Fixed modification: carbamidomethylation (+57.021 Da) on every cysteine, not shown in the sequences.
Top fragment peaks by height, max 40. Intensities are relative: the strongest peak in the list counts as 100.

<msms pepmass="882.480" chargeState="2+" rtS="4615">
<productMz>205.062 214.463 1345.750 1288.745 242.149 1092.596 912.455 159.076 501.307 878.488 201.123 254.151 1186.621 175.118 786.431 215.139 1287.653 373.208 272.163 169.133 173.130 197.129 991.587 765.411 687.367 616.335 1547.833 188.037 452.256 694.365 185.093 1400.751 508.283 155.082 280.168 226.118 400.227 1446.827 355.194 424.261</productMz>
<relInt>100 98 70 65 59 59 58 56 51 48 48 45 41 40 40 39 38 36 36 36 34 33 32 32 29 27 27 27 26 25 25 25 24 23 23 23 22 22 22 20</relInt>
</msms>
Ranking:
#1 GM(ox)LTGPVTILAWSFVR, probability 99%
Modifications: oxidation on M2 | Backbone bonds with an ion: 10 of 15 | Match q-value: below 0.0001 | Protein: 5-methyltetrahydropteroyltriglutamate--homocysteine methyltransferase (metE, P9WK07) | Protein's organism: Mycobacterium tuberculosis | Precursor neutral mass: 1762.945 Da | Order not shown by the fragments: G1-M2, P6-T8, S13-V15
Fragment annotation: 175.118 is y1, 205.062 is b2, 254.151 is b3-CH4SO, 355.194 is b4-CH4SO, 508.283 is y4, 694.365 is y5, 765.411 is y6, 878.488 is y7, 991.587 is y8, 1288.745 is y11, 1345.750 is y12, 1446.827 is y13
Another precursor seems to contribute: SALQNAASIAGLFLTTEAVVADKPEK (3+, m/z 882.14): 159.076 is b2, 373.208 is y3, 687.367 is y6, 786.431 is y7, 1547.833 is y14

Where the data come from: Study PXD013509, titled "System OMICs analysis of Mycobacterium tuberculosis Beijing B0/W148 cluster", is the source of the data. This sample is of Mycobacterium tuberculosis origin. Sample conditions: material: cells; medium: Middlebrook 7H9 with OADC; extract: whole-cell lysate, in-gel trypsin digest. The digesting enzyme was trypsin. Which instrument? Q Exactive.